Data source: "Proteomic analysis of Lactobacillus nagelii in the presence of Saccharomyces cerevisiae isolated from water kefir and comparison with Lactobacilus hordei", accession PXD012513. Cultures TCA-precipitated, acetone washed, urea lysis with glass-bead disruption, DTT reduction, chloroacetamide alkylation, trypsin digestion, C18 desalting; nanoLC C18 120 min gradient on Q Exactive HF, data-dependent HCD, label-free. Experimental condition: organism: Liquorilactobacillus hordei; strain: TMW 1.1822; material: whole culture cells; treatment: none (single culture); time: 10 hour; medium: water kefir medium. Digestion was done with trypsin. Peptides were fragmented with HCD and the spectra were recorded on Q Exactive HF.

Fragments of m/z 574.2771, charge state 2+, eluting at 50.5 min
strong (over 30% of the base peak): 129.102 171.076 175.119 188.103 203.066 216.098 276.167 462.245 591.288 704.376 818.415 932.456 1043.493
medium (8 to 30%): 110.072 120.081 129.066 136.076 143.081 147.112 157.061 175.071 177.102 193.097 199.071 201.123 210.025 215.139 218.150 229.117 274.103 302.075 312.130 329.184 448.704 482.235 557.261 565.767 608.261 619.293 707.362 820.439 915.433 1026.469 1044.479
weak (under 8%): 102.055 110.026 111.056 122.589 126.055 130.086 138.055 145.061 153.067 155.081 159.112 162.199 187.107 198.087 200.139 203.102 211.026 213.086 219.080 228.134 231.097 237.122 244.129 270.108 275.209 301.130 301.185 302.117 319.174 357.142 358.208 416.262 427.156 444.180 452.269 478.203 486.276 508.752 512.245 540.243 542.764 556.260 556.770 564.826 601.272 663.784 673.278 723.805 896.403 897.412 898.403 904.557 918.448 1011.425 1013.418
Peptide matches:
* NTNNLEWTR	99%
Modifications: none; Theoretical neutral mass: 1146.5418 Da; Bond coverage: 7 of 8; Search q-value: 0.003; Observed mass: 1146.540 Da; Cleavage: one end was not made by the enzyme
Identified fragments:
175.12,y_1
276.17,y_2
462.25,y_3
591.29,y_4
704.38,y_5
818.42,y_6
932.46,y_7
216.10,b_2
444.18,b_4
915.43,y_7-17
198.09,b_2-18
199.07,b_2-17
312.13,b_3-18
427.16,b_4-17
540.24,b_5-17
188.10,a_2
565.77,precursor-17^2
200.14,int. NL-28
228.13,int. NL
102.06,imm(E)